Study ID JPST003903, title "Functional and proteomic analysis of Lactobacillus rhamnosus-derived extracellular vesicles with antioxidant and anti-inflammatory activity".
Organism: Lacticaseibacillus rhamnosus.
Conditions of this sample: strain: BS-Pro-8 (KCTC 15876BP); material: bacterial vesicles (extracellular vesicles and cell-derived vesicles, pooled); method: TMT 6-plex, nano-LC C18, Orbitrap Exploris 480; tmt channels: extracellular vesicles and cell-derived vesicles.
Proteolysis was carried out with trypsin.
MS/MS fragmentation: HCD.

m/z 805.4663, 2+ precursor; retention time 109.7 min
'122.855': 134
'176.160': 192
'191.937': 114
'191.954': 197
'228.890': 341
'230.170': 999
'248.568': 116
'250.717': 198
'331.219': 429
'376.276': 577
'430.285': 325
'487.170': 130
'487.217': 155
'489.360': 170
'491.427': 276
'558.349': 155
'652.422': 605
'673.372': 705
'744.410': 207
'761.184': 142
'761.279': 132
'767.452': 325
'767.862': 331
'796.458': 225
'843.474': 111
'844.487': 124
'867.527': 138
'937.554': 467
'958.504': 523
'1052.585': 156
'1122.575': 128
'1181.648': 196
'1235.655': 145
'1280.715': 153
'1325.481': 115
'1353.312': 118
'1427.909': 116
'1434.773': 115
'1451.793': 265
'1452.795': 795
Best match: [TMT6plex]-TVQDAVDYIK[TMT6plex] 99%
PTMs: a TMT 6/10/11-plex tag on the N-terminus and a TMT 6/10/11-plex tag on K10; Chemical formula: C67[13C]8H122N14[15N]2O22; Matched intensity: 55%; Bonds covered: 9 of 9; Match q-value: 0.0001; From protein: Acyl carrier protein (acpP, A0A2A5L7A7); Position in protein: 67-76; Organism: Lacticaseibacillus rhamnosus; Measured neutral mass: 1608.918 Da
Ions assigned:
y1 376.276
y2 489.360
y3 652.422
y4 767.452
y6 937.554
y7 1052.585
b1 331.219
b2 430.285
b3 558.349
b4 673.372
b5 744.410
b6 843.474
b7 958.504
parent-H2O++ 796.458
intact tag 230.170